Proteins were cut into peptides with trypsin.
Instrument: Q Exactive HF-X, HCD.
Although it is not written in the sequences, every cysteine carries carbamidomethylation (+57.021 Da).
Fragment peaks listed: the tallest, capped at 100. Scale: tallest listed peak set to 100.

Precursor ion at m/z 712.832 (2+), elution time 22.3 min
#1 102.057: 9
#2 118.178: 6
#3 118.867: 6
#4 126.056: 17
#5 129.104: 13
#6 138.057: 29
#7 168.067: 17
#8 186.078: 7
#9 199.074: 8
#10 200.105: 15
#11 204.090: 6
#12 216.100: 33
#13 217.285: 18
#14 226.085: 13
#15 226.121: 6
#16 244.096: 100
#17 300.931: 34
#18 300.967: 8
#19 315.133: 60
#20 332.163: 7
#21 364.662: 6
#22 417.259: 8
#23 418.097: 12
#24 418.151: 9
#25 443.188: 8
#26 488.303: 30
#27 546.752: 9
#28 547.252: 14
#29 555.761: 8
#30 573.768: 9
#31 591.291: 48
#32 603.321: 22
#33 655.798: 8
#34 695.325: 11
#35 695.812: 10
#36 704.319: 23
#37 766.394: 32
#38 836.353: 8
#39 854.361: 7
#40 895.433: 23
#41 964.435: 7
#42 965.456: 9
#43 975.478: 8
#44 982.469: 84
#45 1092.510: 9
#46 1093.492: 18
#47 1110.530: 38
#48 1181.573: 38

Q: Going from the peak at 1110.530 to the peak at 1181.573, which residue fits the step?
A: Gap: 71.043 | Match: alanine (A) | Residue mass: 71.037

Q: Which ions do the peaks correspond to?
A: 102.057 [immonium E], 129.104 [y1-H2O+], 200.105 [AQ internal], 216.100 [a2+], 226.085 [b2-H2O+], 244.096 [b2+], 315.133 [b3+], 417.259 [y3+], 443.188 [b4+], 488.303 [y4+], 546.752 [y9-H2O++], 547.252 [y9-NH3++], 555.761 [y9++], 591.291 [y10++], 603.321 [y5+], 655.798 [y11++], 704.319 [precursor-NH3++], 766.394 [y6+], 895.433 [y7+], 964.435 [y8-H2O+], 965.456 [y8-NH3+], 982.469 [y8+], 1092.510 [y9-H2O+], 1093.492 [y9-NH3+], 1110.530 [y9+], 1181.573 [y10+]

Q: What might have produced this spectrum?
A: NEAQSEYDANRK
How sure: 0.99

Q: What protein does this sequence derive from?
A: Peptide chain release factor 1 (prfA, A0AAW9K1R5, Carnobacterium maltaromaticum), residues 282 to 293.

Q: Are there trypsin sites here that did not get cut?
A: Cleavage did not occur after R11; the total is 1.

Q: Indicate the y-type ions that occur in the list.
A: y3, y4, y5, y6, y7, y8, y9, y10 and y11.

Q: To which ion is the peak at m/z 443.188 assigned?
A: That's b4+ at m/z 443.188, in other words the first 4 residues (NEAQ), charge 1+.